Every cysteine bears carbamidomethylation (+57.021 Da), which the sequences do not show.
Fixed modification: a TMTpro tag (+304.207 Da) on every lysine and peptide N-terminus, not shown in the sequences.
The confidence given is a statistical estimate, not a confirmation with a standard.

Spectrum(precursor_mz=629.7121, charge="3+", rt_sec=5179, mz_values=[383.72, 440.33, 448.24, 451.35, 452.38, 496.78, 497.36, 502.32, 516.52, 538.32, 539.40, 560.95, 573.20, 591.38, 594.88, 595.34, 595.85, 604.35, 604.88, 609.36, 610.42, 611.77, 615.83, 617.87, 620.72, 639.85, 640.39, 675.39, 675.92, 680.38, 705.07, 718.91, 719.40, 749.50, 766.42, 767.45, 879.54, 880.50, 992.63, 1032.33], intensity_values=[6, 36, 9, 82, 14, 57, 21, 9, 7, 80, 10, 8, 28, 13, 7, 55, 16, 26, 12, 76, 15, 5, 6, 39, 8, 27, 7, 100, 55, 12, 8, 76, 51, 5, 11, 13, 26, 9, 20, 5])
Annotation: 451.35 is y1; 538.32 is y2; 609.36 is y3; 680.38 is y4; 767.45 is y5; 448.24 is y6^2; 766.42 is b4; 879.54 is b5; 992.63 is b6; 496.78 is b6^2; 560.95 is b7^2; 604.35 is b8^2; 639.85 is b9^2; 675.39 is b10^2; 718.91 is b11^2; 591.38 is y3-H2O; 595.34 is b8-H2O^2; 452.38 is y1 iso1; 539.40 is y2 iso1; 610.42 is y3 iso1; 880.50 is b5 iso1
Peptide call: IYNALLQSAASK (high, 99%)
PTMs: only the fixed ones | Molecular formula: C73[13C]14H145N17[15N]4O24 | Calculated monoisotopic mass: 1886.1122 Da | Precursor error: +1.2 ppm | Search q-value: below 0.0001 | Taxon: Streptomyces formicae | Observed mass: 1886.114 Da | Stretches of unproven order: I1-A4

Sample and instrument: The sample is from Streptomyces formicae. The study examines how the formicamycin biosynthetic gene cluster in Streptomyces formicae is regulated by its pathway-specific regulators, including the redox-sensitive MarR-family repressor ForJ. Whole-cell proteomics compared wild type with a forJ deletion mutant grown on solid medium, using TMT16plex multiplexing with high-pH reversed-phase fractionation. Recorded for this sample: material: whole-cell biomass; medium: SFM agar; time: 5 days growth. The protein sample was treated with trypsin for digestion. Mass spectrometer Orbitrap Eclipse, fragmentation CID. The fragment scans are low resolution (about ±0.5 m/z).